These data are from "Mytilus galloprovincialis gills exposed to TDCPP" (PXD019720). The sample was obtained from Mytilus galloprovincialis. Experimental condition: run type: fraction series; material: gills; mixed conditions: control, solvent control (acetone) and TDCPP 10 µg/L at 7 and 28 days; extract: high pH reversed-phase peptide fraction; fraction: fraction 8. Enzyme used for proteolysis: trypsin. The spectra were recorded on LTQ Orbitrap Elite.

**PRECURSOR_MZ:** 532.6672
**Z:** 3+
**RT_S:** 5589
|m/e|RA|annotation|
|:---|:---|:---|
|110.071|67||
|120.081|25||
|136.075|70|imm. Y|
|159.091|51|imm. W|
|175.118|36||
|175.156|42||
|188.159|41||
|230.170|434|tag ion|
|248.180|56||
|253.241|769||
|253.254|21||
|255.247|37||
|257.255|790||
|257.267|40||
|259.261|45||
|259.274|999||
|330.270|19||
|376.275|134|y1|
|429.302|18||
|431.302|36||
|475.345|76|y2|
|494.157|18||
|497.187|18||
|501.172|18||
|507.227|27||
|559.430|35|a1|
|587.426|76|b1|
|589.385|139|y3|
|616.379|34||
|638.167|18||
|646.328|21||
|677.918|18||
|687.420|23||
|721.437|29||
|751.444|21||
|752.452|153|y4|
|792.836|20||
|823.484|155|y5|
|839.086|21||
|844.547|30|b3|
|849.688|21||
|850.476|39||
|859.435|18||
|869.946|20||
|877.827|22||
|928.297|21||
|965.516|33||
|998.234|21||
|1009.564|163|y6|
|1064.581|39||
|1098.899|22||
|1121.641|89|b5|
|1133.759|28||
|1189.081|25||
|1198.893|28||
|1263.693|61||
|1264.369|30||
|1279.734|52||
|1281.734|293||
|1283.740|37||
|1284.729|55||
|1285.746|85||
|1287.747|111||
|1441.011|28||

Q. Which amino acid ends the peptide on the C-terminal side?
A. Lysine (K).

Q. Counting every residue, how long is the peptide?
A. The peptide has 7 residues.

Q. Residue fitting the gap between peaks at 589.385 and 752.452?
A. The separation is 163.067, consistent with tyrosine (Y) at residue mass 163.063.

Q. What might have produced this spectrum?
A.
#1 (tmt)-K(tmt)WAYNVK(tmt) (0.99)

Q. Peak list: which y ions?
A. y1, y2, y3, y4, y5 and y6.

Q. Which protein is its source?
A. Ornithine aminotransferase (MGAL_10B065576, A0A8B6GMH2), residues 149 to 155 (not unique: other genes encoding it, 2).

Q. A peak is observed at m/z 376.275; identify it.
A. m/z 376.275: y1, the last residue (K), charge 1+.

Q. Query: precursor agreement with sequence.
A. Theoretical m/z 532.6674; mass error -0.4 ppm.